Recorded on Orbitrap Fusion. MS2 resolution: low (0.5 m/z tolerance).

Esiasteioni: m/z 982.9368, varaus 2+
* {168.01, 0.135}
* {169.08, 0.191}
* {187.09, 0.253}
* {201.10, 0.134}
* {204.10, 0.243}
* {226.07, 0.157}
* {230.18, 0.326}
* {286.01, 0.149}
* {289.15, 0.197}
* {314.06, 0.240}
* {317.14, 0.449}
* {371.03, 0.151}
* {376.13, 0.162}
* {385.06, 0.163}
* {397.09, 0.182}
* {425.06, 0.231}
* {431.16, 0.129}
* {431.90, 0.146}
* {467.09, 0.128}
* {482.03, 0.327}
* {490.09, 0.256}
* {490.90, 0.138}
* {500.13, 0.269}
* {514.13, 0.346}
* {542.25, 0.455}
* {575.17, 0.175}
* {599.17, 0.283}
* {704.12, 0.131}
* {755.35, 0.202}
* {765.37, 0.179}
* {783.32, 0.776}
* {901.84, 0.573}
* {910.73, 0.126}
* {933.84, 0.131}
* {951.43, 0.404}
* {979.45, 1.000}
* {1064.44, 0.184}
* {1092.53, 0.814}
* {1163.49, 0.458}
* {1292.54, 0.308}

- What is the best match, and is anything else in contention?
  (+229.16)-SPQGPSPVLAEDS(+79.97)EGEG (confidence 0.99)

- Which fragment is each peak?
  317.14: b1; 542.25: b3; 599.17: b4; 783.32: b6; 979.45: b8; 1092.53: b9; 1163.49: b10; 1292.54: b11; 575.17: y6-H3PO4; 704.12: y7-H3PO4; 397.09: b2-NH3; 765.37: b6-H2O; 289.15: a1; 514.13: a3; 755.35: a6; 933.84: precursor-H3PO4^2

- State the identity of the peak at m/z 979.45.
  m/z 979.45 is due to b8, that is, the first 8 residues (SPQGPSPV), charge 1+.

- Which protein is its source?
  Cell cycle checkpoint control protein RAD9A (RAD9A, Q99638), residues 375 to 391.